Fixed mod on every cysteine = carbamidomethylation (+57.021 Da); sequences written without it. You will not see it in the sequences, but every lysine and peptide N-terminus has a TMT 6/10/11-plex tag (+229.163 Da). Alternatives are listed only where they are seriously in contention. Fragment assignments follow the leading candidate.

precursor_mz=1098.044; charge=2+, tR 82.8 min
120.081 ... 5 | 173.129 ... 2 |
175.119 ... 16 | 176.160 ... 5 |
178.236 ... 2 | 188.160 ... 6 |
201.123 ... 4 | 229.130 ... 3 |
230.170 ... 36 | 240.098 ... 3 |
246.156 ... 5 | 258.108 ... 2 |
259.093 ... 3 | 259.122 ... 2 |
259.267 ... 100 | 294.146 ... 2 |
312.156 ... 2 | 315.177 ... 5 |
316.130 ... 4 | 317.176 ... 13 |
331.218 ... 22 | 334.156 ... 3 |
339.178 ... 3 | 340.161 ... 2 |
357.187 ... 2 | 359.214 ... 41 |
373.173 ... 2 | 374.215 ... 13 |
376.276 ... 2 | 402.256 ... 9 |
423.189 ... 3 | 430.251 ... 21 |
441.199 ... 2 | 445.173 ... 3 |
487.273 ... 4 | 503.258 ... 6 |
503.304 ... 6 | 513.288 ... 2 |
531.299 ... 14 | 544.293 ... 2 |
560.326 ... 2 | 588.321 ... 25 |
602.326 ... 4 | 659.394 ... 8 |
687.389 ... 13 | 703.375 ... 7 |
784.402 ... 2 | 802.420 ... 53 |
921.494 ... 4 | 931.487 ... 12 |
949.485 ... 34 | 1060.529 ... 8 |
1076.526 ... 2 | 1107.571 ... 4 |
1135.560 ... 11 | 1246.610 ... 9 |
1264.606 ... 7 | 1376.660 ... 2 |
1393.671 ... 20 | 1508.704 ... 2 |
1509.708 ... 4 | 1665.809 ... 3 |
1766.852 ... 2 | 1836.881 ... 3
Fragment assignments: b6 (802.420), b1 (359.214), cleaved tag (230.170), b7 (949.485), b4 (588.321), a1 (331.218), b2 (430.251), y1 (175.119), b3 (531.299), y3 (374.215), b5 (687.389), y8 (931.487), b8 (1135.560), y10 (1246.610), a2 (402.256), a5 (659.394), y9 (1060.529), y6 (703.375), b9 (1264.606), a3 (503.304), y4 (503.258), immonium F (120.081), y2 (246.156), a7 (921.494), a8 (1107.571), y12 M+1 (1509.708), internal VT (201.123), y5 (602.326), internal WE (316.130), internal EE (259.093), y16 (1836.881), internal EQ-H2O (240.098), y2-NH3 (229.130), internal WEE (445.173), internal FW (334.156), a4 (560.326), y12 (1508.704), internal VT-CO (173.129), b6-H2O (784.402), y11-NH3 (1376.660), y3-NH3 (357.187), internal EQ (258.108), b3-H2O (513.288), internal TGVD (373.173)
ID: EATGVDFWEEVTVEQAR
Conf.: 0.99
Elemental formula: C94[13C]4H148N23[15N]O33; Intensity explained: 71%; Backbone bonds with an ion: 15 of 16; Protein match: Lysine--tRNA ligase (lysS, P37477); Precursor neutral mass: 2194.073 Da

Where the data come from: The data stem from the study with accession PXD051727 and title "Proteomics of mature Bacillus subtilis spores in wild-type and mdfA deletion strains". Organism: Bacillus subtilis PY79. Recorded for this sample: strain: PY79; material: mature spores; extract: high pH reversed-phase peptide fraction; fraction: 1. Digestion: trypsin. Note that the instrument was Orbitrap Fusion.